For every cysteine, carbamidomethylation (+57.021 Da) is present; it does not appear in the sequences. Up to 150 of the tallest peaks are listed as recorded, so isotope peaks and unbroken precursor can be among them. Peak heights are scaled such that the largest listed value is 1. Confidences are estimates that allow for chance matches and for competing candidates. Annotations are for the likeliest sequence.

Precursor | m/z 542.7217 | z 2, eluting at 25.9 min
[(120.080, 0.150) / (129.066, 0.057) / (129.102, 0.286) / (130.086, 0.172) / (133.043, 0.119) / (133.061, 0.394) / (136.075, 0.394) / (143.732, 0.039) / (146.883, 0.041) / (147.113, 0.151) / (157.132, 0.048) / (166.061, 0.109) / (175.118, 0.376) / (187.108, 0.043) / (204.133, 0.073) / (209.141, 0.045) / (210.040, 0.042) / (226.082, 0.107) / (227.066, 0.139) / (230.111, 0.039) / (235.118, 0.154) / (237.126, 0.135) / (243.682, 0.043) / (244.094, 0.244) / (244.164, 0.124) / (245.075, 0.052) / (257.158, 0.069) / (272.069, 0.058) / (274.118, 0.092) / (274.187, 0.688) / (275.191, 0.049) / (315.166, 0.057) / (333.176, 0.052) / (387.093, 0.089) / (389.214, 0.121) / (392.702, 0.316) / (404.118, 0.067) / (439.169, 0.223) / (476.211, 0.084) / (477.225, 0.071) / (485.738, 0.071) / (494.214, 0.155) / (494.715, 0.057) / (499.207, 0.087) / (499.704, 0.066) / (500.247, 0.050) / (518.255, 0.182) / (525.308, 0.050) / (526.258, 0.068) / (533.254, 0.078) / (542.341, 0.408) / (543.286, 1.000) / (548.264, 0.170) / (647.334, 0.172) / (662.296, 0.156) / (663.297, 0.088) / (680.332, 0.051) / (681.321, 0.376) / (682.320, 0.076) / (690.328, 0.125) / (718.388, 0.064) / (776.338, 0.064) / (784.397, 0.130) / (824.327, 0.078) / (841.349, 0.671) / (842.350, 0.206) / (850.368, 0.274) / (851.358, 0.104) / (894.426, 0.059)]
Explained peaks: 175.118 [y1] | 274.187 [y2] | 389.214 [y3] | 518.255 [y4] | 681.321 [y5] | 841.349 [y6] | 244.094 [b2] | 404.118 [b3] | 257.158 [y2-17] | 500.247 [y4-18] | 824.327 [y6-17] | 226.082 [b2-18] | 227.066 [b2-17] | 387.093 [b3-17] | 245.075 [ED internal] | 133.043 [C(cam) immonium] | 136.075 [Y immonium] | 275.191 [y2 M+1] | 682.320 [y5 M+1] | 842.350 [y6 M+1]
Possible identities:
#1 DQCYEDVR (99%)
Modifications: only the fixed ones
Elemental formula: C43H65N13O18S
Calculated monoisotopic mass: 1083.4291 Da
Error: -0.3 ppm
Explained intensity: 39%
Backbone bonds with an ion: 6 of 7
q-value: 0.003
Taxon: Homo sapiens
Precursor neutral mass: 1083.429 Da

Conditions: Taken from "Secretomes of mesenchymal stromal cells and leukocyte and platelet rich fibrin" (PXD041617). Derived from Homo sapiens. Sample details: material: L-PRF conditioned medium; extract: conditioned medium, 3 kDa ultrafiltration. Digestion of the proteins employed trypsin. The peptide ions were fragmented by HCD; the mass spectrometer was LTQ Orbitrap Elite.